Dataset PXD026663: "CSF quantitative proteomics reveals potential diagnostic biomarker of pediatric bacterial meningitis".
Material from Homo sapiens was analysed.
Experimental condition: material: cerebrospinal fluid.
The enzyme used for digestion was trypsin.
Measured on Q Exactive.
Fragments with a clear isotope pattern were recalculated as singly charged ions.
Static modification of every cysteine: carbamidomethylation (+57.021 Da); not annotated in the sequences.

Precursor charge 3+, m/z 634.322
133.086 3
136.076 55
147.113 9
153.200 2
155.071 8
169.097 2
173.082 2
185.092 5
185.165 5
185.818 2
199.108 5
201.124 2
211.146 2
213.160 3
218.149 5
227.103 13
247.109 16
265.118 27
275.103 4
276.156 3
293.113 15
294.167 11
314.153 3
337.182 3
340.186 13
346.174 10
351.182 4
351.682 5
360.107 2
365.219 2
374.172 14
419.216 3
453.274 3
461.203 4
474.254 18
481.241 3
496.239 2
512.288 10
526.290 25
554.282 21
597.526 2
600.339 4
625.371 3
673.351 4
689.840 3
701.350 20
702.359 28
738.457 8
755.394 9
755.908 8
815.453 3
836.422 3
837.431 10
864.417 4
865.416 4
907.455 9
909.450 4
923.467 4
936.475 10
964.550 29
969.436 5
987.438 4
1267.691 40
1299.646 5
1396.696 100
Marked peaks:
1396.696: y12
136.076: immonium Y
702.359: y6
265.118: a2
474.254: y4
293.113: b2
374.172: b3-H2O
227.103: internal EP
147.113: y1
755.394: y13 2+
185.092: internal PS
1299.646: y11
351.682: y6 2+
185.165: internal VL-CO
199.108: internal PT
969.436: b8-H2O
987.438: b8
275.103: b2-H2O
689.840: y12-H2O 2+
276.156: y2
815.453: y7
213.160: internal VL
836.422: b7
211.146: internal LP
ID: EYVLPSFEVIVEPTEK and a sodium ion in place of a proton (+21.982 Da), position not fixed by the fragments
Chance of being right: 90%
From protein: Complement C3 (C3, P01024) | Observed mass: 1899.944 Da